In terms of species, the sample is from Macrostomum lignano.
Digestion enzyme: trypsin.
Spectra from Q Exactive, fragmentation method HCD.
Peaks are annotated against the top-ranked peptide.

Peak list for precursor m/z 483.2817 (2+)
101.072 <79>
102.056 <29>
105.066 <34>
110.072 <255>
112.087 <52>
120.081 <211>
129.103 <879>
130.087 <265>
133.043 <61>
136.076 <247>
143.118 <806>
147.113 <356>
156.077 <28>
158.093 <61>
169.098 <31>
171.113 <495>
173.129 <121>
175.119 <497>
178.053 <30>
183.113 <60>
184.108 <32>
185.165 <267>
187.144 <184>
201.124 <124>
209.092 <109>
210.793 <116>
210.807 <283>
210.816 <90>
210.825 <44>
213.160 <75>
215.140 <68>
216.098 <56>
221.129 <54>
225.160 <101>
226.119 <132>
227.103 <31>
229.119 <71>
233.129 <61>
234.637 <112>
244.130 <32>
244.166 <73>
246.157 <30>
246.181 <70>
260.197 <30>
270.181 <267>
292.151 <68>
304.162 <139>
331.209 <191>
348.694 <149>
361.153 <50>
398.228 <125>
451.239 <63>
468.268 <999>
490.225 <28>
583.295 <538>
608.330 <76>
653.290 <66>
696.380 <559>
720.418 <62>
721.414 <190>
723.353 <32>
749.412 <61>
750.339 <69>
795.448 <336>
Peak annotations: 175.119: y1 +R, 331.209: y3 +GV, 468.268: y4 +H, 234.637: y4++, 583.295: y5 +D, 292.151: y5++, 696.380: y6 +L, 348.694: y6++, 795.448: y7 +V, 398.228: y7++, 171.113: b2 +GL, 270.181: b3 +V, 158.093: y1-NH3, 451.239: y4-NH3, 143.118: a2, 185.165: int. LV-CO, 201.124: int. LD-CO, 213.160: int. LV, 229.119: int. LD, 110.072: imm(H), 112.087: imm(R-NH3)
Matches:
1. GLVLDHGVR	firm, 99%
PTMs: none; Formula: C42H72N14O12; Calculated mass: 964.5454 Da; Mass error: +3.6 ppm; Backbone bonds with an ion: 6 of 8; Observed mass: 964.549 Da